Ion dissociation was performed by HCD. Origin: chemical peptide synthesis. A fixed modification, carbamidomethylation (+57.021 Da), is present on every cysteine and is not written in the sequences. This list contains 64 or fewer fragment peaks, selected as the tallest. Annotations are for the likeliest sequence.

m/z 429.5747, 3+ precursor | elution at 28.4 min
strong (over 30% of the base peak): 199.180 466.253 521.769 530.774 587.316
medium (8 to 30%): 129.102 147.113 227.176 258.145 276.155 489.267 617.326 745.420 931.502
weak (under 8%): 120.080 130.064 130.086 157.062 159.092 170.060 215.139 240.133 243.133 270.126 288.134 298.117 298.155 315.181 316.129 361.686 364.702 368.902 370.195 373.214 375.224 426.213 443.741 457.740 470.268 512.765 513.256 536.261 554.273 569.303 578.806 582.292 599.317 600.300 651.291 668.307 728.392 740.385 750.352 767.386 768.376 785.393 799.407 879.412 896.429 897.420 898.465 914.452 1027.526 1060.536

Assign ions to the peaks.
147.113 -> y1+ +K | 276.155 -> y2+ +E | 375.224 -> y3+ +V | 489.267 -> y4+ +N | 617.326 -> y5+ +Q | 745.420 -> y6+ +K | 373.214 -> y6++ | 931.502 -> y7+ +W | 466.253 -> y7++ | 1060.536 -> y8+ +E | 530.774 -> y8++ | 587.316 -> y9++ +L | 227.176 -> b2+ +LL | 129.102 -> y1-H2O+ | 130.086 -> y1-NH3+ | 258.145 -> y2-H2O+ | 599.317 -> y5-H2O+ | 600.300 -> y5-NH3+ | 728.392 -> y6-NH3+ | 364.702 -> y6-NH3++ | 457.740 -> y7-NH3++ | 521.769 -> y8-H2O++ | 578.806 -> y9-NH3++ | 199.180 -> a2+ | 215.139 -> internal-LE-CO | 243.133 -> internal-LE | 288.134 -> internal-EW-CO | 298.117 -> internal-EW-H2O | 315.181 -> internal-WK | 316.129 -> internal-EW | 159.092 -> Imm-W

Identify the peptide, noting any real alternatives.
LLEWKQNVEK (prob. 99%)

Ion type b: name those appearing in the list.
b2.

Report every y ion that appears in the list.
y1, y2, y3, y4, y5, y6, y7, y8 and y9.

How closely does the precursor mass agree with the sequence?
Theoretical m/z = 429.5750, thus error = -0.6 ppm.